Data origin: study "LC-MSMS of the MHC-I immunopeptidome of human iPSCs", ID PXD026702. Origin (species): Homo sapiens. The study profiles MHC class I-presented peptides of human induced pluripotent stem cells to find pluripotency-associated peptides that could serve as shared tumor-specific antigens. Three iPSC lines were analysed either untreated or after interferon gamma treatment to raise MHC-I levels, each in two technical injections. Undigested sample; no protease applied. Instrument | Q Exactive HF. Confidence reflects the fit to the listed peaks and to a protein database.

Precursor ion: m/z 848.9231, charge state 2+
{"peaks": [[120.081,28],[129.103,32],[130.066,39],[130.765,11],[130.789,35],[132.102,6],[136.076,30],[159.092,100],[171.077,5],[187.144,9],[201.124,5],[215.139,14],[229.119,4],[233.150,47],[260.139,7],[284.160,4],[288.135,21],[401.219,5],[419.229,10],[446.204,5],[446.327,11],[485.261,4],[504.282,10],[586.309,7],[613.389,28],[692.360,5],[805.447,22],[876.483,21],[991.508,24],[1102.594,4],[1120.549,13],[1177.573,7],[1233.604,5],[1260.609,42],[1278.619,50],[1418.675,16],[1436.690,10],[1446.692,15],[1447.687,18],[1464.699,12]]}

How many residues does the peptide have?
The peptide is 15 residues long.

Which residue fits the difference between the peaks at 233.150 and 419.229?
Between the peaks lies a gap of 186.079, matching tryptophan (W), for which the residue mass is 186.079.

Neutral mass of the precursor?
(m/z − 1.00728) × 2 = 1695.832 Da.

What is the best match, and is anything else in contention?
KLFDSTIADEGTWTL (secure)

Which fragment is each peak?
immonium F = 120.081; y1 = 132.102; immonium W = 159.092; y2-H2O = 215.139; y2 = 233.150; int(TW-CO) = 260.139; int(TW) = 288.135; y3-H2O = 401.219; y3 = 419.229; int(GTWT) = 446.204; b4 = 504.282; b6 = 692.360; b7 = 805.447; b8 = 876.483; b9 = 991.508; b10 = 1120.549; b11 = 1177.573; b12-H2O = 1260.609; b12 = 1278.619; b13-H2O = 1446.692; b13-NH3 = 1447.687; b13 = 1464.699

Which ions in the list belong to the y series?
y1, y2 and y3.